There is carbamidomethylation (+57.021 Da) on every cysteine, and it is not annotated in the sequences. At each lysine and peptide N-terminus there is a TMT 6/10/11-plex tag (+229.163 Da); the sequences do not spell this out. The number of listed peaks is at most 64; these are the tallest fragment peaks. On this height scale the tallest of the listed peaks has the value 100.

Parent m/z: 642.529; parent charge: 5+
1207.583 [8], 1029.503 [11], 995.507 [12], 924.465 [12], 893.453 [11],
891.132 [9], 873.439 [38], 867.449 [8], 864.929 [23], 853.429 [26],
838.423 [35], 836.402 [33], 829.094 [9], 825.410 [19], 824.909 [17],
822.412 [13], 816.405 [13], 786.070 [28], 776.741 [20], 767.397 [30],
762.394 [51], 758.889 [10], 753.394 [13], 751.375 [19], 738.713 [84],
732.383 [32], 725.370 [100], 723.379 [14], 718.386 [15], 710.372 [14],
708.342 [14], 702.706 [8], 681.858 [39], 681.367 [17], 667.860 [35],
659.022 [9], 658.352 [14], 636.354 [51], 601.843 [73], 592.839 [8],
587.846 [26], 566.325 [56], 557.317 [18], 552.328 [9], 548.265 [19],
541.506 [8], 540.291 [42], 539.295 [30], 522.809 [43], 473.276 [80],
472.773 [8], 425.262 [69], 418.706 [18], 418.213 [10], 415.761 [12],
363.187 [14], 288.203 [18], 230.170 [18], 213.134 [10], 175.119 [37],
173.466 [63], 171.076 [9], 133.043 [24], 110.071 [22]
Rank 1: QDKDVSACTPDGRLPDAAQGQDHLR (99%)
PTMs: only the fixed ones; Chemical formula: C127[13C]8H220N40[15N]2O46S; Explained intensity: 75%; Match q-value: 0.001; Taxon: Chaetomium thermophilum; Order taken from the database: Q1-K3, G12-L14, P15-D16, G20-Q21
Explained peaks:
* 110.071 = immonium H
* 133.043 = immonium C(cam)
* 175.119 = y1
* 213.134 = y3²⁺
* 230.170 = whole tag
* 288.203 = y2
* 363.187 = y6²⁺
* 415.761 = b3²⁺
* 418.213 = y7-H2O²⁺
* 418.706 = y7-NH3²⁺
* 425.262 = y3
* 473.276 = b4²⁺
* 522.809 = b5²⁺
* 539.295 = internal PDGRL
* 540.291 = y4
* 557.317 = b6-H2O²⁺
* 566.325 = b6²⁺
* 592.839 = b7-H2O²⁺
* 601.843 = b7²⁺
* 681.858 = b8²⁺
* 708.342 = y6-NH3
* 723.379 = b9-H2O²⁺
* 725.370 = y6
* 732.383 = b9²⁺
* 738.713 = b16³⁺
* 758.889 = y14-NH3²⁺
* 762.394 = b17³⁺
* 767.397 = y14²⁺
* 786.070 = b18³⁺
* 816.405 = y15-NH3²⁺
* 824.909 = y15²⁺
* 825.410 = y15²⁺ 13C
* 836.402 = y7-NH3
* 838.423 = b11²⁺
* 853.429 = y7
* 864.929 = y16-NH3²⁺
* 873.439 = y16²⁺
* 924.465 = y8
* 995.507 = y9
* 1207.583 = y11

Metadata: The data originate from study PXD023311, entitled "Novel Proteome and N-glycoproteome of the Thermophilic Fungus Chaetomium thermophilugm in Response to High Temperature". Species sampled: Thermochaetoides thermophila. Sample conditions: strain: CGMCC 3.17990; material: mycelium; medium: CCM medium; time: 3 days growth; temperature: 30, 50 and 55 °C mixed in one TMT set; fraction: 4. Cleaved with trypsin. MS instrument: Q Exactive Plus | fragmentation: HCD.